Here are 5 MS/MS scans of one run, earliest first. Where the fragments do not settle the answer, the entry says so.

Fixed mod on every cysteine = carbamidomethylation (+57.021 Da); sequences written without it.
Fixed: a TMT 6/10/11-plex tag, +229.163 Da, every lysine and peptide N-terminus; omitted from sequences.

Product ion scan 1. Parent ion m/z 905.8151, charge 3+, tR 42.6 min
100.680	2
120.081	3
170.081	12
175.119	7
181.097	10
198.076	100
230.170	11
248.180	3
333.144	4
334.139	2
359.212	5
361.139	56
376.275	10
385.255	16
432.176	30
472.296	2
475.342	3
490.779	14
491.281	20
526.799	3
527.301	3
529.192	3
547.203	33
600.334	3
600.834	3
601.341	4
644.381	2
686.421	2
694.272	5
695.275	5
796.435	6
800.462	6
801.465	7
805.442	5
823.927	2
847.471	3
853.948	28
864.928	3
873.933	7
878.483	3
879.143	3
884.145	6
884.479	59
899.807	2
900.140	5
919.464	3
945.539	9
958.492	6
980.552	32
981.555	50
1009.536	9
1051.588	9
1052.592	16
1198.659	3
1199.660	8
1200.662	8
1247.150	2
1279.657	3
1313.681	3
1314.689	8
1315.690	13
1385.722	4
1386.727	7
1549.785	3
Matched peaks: {"376.275": "y1", "475.342": "y2", "1009.536": "y7", "359.212": "b1", "472.296": "b2", "601.341": "b3", "958.492": "b6", "796.435": "b9^2", "853.948": "b10^2", "919.464": "b11^2", "945.539": "y7-CH4SO", "884.479": "parent-CH4SO^3", "899.807": "parent-H2O^3", "900.140": "parent-NH3^3", "120.081": "F immonium", "230.170": "intact tag"}
Possible peptides:
1) EIELEDKFEN[Deamidated]MGAQM[Oxidation]VK, probability 0.80

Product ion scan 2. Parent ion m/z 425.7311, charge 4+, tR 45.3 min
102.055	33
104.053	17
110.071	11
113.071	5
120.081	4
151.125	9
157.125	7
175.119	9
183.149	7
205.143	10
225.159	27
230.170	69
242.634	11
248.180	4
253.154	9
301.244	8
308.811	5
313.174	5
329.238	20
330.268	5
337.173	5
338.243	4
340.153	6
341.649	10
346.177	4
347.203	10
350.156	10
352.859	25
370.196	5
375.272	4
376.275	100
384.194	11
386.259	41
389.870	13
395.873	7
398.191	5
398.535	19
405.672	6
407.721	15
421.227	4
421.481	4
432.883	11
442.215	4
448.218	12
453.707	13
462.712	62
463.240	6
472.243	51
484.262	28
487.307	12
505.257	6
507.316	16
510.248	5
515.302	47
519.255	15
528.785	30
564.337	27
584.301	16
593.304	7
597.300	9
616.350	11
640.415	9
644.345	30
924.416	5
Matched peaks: none
Possible peptides: unknown

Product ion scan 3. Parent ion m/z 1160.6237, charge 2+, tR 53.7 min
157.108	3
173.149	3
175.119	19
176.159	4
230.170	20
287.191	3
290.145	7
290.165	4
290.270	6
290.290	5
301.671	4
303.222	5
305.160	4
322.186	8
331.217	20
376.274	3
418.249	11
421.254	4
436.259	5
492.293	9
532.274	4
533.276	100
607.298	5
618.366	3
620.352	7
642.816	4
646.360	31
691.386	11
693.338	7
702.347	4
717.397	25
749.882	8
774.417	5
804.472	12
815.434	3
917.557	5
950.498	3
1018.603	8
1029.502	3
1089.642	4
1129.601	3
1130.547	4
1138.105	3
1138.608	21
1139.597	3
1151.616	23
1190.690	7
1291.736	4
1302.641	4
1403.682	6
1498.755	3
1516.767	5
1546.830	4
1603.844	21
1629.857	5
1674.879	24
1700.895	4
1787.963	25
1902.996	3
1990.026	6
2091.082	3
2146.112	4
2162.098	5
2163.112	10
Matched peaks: {"175.119": "y1", "322.186": "y2", "421.254": "y3", "492.293": "y4", "620.352": "y5", "691.386": "y6", "804.472": "y7", "917.557": "y8", "1018.603": "y9", "1089.642": "y10", "1190.690": "y11", "1291.736": "y12", "1546.830": "y15", "1603.844": "y16", "1674.879": "y17", "1787.963": "y18", "1902.996": "y19", "1990.026": "y20", "331.217": "b1", "418.249": "b2", "533.276": "b3", "646.360": "b4", "717.397": "b5", "774.417": "b6", "1029.502": "b9", "1130.547": "b10", "1302.641": "b12", "1403.682": "b13", "1516.767": "b14", "1629.857": "b15", "1700.895": "b16", "2146.112": "b20", "157.108": "y1-H2O", "305.160": "y2-NH3", "1498.755": "b14-H2O", "303.222": "a1", "618.366": "a4", "1151.616": "parent-H2O^2", "230.170": "intact tag"}
Possible peptides:
1) TSDIAGDGT[Dehydrated]TTATILAQAVFR, probability 0.45
2) TSDIAGD[Dehydrated]GTTTATILAQAVFR, probability 0.40
Protein: Chaperonin GroEL (groL, A0A6P1ZMB9)

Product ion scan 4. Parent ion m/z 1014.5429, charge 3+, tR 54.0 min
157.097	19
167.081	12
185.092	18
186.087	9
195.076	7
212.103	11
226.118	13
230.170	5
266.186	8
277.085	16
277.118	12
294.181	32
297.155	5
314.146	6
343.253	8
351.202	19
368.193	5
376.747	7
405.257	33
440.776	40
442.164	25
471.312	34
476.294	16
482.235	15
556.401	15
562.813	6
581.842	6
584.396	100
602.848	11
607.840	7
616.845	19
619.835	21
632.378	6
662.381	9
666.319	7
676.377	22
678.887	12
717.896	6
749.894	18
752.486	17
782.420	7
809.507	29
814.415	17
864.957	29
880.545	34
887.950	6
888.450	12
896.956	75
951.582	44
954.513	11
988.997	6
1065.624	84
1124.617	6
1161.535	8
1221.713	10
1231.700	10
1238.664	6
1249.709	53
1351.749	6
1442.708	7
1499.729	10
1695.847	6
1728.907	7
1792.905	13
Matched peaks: {"442.164": "y3", "1161.535": "y10", "1442.708": "y13", "1499.729": "y14", "1695.847": "y16", "1792.905": "y17", "896.956": "y17^2", "988.997": "y19^2", "343.253": "b1", "471.312": "b2", "584.396": "b3", "752.486": "b5", "809.507": "b6", "880.545": "b7", "951.582": "b8", "1065.624": "b9", "1249.709": "b11", "277.118": "y2-H2O", "1728.907": "y17-CH4SO", "864.957": "y17-CH4SO^2", "887.950": "y17-H2O^2", "888.450": "y17-NH3^2", "1231.700": "b11-H2O", "556.401": "a3", "1221.713": "a11", "157.097": "int. VG", "167.081": "int. PS-H2O", "185.092": "int. PS", "186.087": "int. AN", "212.103": "int. NP", "226.118": "int. PAG", "277.085": "int. M[Oxidation]E", "294.181": "int. PPV", "297.155": "int. PAGA", "314.146": "int. GAAN", "351.202": "int. PPVG", "368.193": "int. PAGAA", "482.235": "int. PAGAAN", "230.170": "intact tag"}
Possible peptides:
1) LQIPAGAANPSPPVGPALGQHGLNIM[Oxidation]EF, probability 0.99
Monoisotopic mass: 3040.6007 Da
Protein: Large ribosomal subunit protein uL11 (rplK, A0A6P1ZJY9)
Cleavage: one end was not made by the enzyme

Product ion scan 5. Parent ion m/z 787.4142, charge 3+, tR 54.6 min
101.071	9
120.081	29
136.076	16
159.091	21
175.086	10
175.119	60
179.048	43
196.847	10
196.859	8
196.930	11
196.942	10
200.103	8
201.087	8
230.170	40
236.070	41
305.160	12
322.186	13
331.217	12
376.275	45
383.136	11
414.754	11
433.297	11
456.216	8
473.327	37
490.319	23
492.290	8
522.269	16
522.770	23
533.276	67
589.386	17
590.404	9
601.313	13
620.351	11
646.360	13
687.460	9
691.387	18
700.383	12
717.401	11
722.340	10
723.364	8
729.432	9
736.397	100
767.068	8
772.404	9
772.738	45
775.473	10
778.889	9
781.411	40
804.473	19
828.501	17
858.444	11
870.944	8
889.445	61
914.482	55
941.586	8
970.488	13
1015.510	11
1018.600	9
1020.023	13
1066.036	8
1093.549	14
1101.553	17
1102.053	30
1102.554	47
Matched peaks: none
Possible peptides: not identified

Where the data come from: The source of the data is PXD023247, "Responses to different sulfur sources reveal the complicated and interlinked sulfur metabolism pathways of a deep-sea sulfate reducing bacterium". The sample material stems from Oceanidesulfovibrio marinus. Sample conditions: run type: fraction series; strain: CS1; material: cells. Cleavage enzyme: trypsin. Precursors were fragmented using HCD; instrument: Q Exactive Plus.